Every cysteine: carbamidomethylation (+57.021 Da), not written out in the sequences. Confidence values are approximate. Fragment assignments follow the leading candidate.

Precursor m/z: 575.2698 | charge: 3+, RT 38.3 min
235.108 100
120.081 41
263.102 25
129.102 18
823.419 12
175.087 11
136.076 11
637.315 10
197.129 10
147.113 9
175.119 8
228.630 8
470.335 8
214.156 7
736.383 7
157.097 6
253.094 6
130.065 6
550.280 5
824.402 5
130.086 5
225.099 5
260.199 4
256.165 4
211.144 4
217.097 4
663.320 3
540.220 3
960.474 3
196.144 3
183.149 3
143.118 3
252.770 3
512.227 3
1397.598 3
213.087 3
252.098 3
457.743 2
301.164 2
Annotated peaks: 120.081: Imm-F, 129.102: internal VG-CO, 157.097: internal VG, 175.119: y1, 225.099: internal HS, 235.108: a2, 253.094: internal DH, 256.165: internal VGV, 263.102: b2, 550.280: y4, 637.315: y5, 736.383: y6, 823.419: y7, 960.474: y8
Plausible peptides:
1. DFVGVMDHSVSPFMR, 99%
Mods: none; Elemental formula: C76H114N20O22S2; Intensity explained: 67%; Bonds covered: 7 of 14; Taxon: Gallus gallus

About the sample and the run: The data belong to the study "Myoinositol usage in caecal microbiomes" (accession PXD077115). The material is from Gallus gallus. Recorded for this sample: material: enrichment culture cell pellet from caecal digesta; treatment: 13C-labelled myo-inositol, 1 mM; dose: 1 mM; time: 8 hour incubation; medium: anaerobic minimal medium, 39 °C. Protease for the digest: trypsin. Data were collected with HCD fragmentation on Q Exactive HF.